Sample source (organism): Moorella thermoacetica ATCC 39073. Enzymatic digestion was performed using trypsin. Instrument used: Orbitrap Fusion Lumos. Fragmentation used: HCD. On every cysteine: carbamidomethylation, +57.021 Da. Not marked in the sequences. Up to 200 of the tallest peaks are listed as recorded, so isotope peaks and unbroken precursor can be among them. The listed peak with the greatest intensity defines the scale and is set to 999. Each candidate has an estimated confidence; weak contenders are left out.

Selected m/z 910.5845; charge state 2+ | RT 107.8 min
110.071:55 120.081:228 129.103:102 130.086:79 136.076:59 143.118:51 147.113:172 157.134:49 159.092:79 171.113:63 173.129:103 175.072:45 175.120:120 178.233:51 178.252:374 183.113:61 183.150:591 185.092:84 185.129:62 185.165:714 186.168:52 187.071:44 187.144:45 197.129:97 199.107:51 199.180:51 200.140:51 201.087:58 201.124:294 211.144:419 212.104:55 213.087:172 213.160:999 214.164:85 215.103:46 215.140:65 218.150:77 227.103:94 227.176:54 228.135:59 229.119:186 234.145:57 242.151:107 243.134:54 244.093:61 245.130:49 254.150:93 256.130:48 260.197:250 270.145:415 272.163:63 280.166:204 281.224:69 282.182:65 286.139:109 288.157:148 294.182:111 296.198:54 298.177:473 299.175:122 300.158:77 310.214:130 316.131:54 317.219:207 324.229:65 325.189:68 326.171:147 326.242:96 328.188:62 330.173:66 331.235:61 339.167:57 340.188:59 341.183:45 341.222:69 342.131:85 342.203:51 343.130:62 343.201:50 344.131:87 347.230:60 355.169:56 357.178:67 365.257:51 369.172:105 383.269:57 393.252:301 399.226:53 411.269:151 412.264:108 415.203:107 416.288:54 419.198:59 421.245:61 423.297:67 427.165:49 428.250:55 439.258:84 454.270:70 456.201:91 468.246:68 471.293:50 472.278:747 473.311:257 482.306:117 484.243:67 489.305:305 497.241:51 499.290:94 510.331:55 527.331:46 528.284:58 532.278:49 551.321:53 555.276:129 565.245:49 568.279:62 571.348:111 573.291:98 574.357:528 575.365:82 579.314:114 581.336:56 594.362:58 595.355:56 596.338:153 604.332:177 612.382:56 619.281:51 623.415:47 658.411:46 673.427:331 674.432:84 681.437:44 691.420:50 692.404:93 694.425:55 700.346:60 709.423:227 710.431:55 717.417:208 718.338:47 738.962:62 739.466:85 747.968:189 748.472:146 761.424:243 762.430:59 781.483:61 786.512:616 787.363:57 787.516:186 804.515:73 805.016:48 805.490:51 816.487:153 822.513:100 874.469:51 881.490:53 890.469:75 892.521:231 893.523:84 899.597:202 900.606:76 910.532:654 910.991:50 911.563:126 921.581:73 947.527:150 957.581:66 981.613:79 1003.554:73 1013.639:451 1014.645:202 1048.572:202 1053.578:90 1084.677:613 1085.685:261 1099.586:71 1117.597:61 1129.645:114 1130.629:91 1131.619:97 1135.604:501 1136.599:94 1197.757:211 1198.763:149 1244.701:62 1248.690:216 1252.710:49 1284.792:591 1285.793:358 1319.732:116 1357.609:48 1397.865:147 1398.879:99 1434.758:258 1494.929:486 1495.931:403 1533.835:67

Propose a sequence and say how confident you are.
VLLPLSLANILVTGVGIK
Estimated probability: 99%

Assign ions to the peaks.
y1-H2O = 129.10 | y1-NH3 = 130.09 | y1 = 147.11 | a2 = 185.17 | a2 13C = 186.17 | b2 = 213.16 | b2 13C = 214.16 | int. SLA-H2O = 254.15 | y2 = 260.20 | int. SLA = 272.16 | int. PLS-H2O = 280.17 | int. PLS = 298.18 | y3 = 317.22 | int. LLP = 324.23 | b3 = 326.24 | int. NIL = 341.22 | y4 = 416.29 | b4 = 423.30 | y5 = 473.31 | y6 = 574.36 | y6 13C = 575.37 | int. PLSLAN = 596.34 | b6 = 623.42 | y7 = 673.43 | y7 13C = 674.43 | y15-H2O^2+ = 738.96 | y15-H2O^2+ 13C = 739.47 | y15^2+ = 747.97 | y15^2+ 13C = 748.47 | y8 = 786.51 | y8 13C = 787.52 | y16^2+ = 804.52 | y16^2+ 13C = 805.02 | y9 = 899.60 | y9 13C = 900.61 | b9 = 921.58 | y10 = 1013.64 | y10 13C = 1014.65 | y11 = 1084.68 | y11 13C = 1085.69 | y12 = 1197.76 | y12 13C = 1198.76 | y13 = 1284.79 | y13 13C = 1285.79 | y14 = 1397.87 | y14 13C = 1398.88 | y15 = 1494.93 | y15 13C = 1495.93
Probable second peptide in the scan: SSIVDALSTMVIDGTLAK [z=2] - b2 = 175.07 | y2 = 218.15 | b3 = 288.16 | y3 = 331.24 | y5 = 489.31 | b6 = 573.29 | y6 = 604.33 | y7 = 717.42 | y8 = 816.49 | y9 = 947.53 | y10 = 1048.57 | y11 = 1135.60 | y12 = 1248.69 | y13 = 1319.73 | y14 = 1434.76